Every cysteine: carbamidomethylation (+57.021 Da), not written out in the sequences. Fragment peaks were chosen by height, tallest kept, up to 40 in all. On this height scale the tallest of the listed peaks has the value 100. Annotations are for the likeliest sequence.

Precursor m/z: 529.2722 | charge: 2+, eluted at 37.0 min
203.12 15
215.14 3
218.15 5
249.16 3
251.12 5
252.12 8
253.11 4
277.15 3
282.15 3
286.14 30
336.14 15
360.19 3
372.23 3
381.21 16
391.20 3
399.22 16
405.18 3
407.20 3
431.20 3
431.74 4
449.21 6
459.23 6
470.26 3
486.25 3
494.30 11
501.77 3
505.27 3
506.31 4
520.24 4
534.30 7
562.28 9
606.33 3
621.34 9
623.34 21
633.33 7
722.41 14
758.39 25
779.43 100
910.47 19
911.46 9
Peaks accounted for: 218.15: y2; 381.21: y3; 494.30: y4; 623.34: y5; 722.41: y6; 779.43: y7; 910.47: y8; 336.14: b3; 251.12: a2; 249.16: internal LY-CO; 277.15: internal LY; 399.22: internal GVEL
Proposed sequence: FMGVELYAK, probability 99%
Modified residues: none | Monoisotopic mass: 1056.5314 Da | Error: -1.5 ppm | Bonds covered: 7 of 8 | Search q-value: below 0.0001 | Taxon: Caulobacter vibrioides | Neutral mass: 1056.530 Da | Order not fixed by the main ion series: A8-K9

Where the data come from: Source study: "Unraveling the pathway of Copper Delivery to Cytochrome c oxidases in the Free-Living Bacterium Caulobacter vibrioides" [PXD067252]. The sample material stems from Caulobacter vibrioides NA1000. Conditions of this sample: strain: NA1000; material: whole cells. Digested with trypsin. MS instrument: timsTOF Pro.